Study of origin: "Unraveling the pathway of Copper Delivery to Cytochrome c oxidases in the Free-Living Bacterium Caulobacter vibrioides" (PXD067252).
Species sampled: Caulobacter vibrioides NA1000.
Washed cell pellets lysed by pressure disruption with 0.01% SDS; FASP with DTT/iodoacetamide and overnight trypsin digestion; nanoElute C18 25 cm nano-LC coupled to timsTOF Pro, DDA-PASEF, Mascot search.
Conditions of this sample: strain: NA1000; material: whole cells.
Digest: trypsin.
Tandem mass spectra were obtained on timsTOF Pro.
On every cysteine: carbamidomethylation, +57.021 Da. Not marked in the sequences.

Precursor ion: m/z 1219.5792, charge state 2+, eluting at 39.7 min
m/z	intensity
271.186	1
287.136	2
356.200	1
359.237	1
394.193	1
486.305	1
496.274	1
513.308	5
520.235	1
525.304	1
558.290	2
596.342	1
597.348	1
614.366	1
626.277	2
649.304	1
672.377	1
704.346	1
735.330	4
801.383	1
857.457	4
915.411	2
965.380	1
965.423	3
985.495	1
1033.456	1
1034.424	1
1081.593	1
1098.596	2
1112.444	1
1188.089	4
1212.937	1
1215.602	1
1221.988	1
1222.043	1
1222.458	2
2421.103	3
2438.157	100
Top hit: LASQLTGWQIDIM[Oxidation]TESQESER
Probability: 90%
Next best: nothing close
PTMs: oxidation on M13
Formula: C102H164N28O39S
Calculated mass: 2437.1431 Da
Share of listed intensity explained: 77%
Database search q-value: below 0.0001
Protein match: Transcription termination/antitermination protein NusA (nusA, A0A0H3C3M7)
Taxon: Caulobacter vibrioides
Assignments:
y4+	520.24
y6+	735.33
y8+	965.42
y9+	1112.44
b5+	513.31
b8+	857.46
b9+	985.50
b10+	1098.60
y2-NH3+	287.14
b5-NH3+	496.27
b6-H2O+	596.34
prec+	2438.16